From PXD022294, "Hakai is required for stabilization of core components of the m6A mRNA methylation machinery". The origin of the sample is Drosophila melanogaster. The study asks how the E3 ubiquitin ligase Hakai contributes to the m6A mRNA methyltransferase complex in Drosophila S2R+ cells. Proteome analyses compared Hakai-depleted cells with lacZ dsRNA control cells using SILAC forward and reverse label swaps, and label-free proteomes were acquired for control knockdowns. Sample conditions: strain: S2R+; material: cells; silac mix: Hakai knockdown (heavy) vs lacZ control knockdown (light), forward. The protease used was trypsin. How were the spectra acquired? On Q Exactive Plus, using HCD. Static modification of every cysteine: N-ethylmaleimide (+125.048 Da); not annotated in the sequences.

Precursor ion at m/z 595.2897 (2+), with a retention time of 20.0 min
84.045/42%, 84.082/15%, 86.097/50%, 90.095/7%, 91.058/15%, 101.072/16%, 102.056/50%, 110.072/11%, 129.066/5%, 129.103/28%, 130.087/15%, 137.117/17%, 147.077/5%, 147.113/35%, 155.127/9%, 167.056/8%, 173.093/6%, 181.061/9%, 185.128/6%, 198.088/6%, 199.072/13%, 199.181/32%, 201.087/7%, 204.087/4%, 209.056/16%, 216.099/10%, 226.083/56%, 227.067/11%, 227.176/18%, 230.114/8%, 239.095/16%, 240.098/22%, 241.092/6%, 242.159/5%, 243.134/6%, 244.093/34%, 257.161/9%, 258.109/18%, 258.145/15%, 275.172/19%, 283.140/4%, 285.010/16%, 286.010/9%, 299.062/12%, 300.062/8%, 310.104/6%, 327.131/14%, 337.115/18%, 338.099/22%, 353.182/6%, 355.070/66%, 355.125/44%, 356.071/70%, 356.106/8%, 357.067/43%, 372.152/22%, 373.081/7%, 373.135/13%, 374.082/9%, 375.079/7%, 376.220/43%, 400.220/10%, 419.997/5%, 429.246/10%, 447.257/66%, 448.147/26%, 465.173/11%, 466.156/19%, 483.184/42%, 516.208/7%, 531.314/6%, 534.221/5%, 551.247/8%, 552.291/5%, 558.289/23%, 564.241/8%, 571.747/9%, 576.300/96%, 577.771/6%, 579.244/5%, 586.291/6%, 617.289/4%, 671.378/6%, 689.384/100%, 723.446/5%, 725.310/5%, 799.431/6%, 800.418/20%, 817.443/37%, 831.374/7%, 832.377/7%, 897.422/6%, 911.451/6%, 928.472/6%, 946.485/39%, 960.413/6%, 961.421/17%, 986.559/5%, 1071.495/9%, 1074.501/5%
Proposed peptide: ENEQLEATQK 0.99
Modified residues: none
Chemical formula: C48H80N14O21
Theoretical neutral mass: 1188.5622 Da
Error: +2.2 ppm
Intensity explained: 59%
Organism: Drosophila melanogaster
Measured neutral mass: 1188.565 Da
Order taken from the database: E1-N2
Annotation:
y1: 147.113
y2: 275.172
y3: 376.220
y4: 447.257
y5: 576.300
y6: 689.384
y7: 817.443
y8: 946.485
b2: 244.093
b3: 373.135
y1-H2O: 129.103
y1-NH3: 130.087
y2-H2O: 257.161
y2-NH3: 258.145
y4-H2O: 429.246
y5-H2O: 558.289
y6-H2O: 671.378
y7-H2O: 799.431
y7-NH3: 800.418
y7-H2O++: 400.220
y8-H2O: 928.472
b2-H2O: 226.083
b2-NH3: 227.067
b3-H2O: 355.125
b3-NH3: 356.106
b4-H2O: 483.184
b6-H2O: 725.310
a1: 102.056
a2: 216.099
int. AT: 173.093
int. EA: 201.087
int. TQ: 230.114
int. EQ-H2O: 240.098
int. LE: 243.134
int. EQ: 258.109
int. NEQ: 372.152
immonium E-H2O: 84.045
immonium K-NH3: 84.082
immonium L/I: 86.097
immonium Q: 101.072